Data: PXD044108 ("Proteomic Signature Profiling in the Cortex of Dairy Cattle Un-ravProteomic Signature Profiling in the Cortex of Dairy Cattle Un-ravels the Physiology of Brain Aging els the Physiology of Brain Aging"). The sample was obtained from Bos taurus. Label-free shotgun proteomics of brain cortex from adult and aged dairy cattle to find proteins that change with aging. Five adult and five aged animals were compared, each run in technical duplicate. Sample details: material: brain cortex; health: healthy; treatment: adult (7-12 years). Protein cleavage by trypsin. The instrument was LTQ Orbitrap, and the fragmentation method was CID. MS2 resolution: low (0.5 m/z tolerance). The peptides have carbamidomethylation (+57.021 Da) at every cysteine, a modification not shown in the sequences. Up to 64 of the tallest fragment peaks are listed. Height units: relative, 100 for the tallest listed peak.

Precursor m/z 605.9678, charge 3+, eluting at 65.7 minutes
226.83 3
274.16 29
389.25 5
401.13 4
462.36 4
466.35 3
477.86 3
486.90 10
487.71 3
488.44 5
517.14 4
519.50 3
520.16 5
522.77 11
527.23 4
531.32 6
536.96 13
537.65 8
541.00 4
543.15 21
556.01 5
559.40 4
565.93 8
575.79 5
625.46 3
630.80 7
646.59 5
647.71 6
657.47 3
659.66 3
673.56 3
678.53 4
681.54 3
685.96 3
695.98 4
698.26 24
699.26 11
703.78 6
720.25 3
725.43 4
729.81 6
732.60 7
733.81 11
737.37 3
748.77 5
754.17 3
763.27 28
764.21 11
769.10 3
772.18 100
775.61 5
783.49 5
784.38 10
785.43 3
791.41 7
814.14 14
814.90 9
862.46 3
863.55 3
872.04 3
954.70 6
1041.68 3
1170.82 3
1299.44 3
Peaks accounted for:
| m/z | ion |
|---|---|
| 274.16 | y_2 +VR |
| 389.25 | y_3 +D |
| 862.46 | y_7 |
| 791.41 | b_7 |
| 477.86 | b_8^2+ +Y |
| 1041.68 | b_9 +S |
| 772.18 | b_13^2+ |
Putative peptide: SALREAYYSEEKDVR (0.99)
Elemental formula: C78H122N22O28
Explained intensity: 29%
Bonds covered: 5 of 14
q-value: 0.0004
Observed mass: 1814.882 Da